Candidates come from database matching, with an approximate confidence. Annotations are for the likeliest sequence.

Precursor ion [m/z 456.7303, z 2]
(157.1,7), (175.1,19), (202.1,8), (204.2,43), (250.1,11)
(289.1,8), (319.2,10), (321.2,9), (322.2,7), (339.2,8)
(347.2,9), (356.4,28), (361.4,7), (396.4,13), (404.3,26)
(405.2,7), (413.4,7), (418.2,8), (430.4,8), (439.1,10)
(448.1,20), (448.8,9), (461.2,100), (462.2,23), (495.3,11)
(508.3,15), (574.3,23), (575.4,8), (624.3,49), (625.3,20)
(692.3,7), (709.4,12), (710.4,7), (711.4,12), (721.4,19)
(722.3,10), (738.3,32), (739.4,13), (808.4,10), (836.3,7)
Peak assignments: b(2) 202.1, y(2) 204.2, y(3) 319.2, b(3)-H2O 321.2, b(3) 339.2, y(7)++ 356.4, b(4) 396.4, y(8)++ 413.4, y(4) 418.2, b(5) 495.3, y(6) 574.3, y(6) 13C 575.4, b(7)-NH3 692.3, b(7) 709.4, b(7) 13C 710.4, y(7) 711.4
Candidates:
* SNHGVVDGK (99%)
Precursor error: -0.1 ppm
Cleavages seen: 7 of 8
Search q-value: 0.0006
Residues the ladder does not order: G8-K9

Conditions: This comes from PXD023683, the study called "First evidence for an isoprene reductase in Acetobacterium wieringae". Sample details: organism: enrichment culture (Acetobacterium wieringae and Comamonas sp.); material: cells; medium: H2/bicarbonate minimal medium; treatment: isoprene; time: 10 days. Proteins were subjected to digestion with trypsin. Fragment spectra were generated by HCD and measured on Orbitrap Fusion Lumos. The fragment scans are low resolution (about ±0.5 m/z).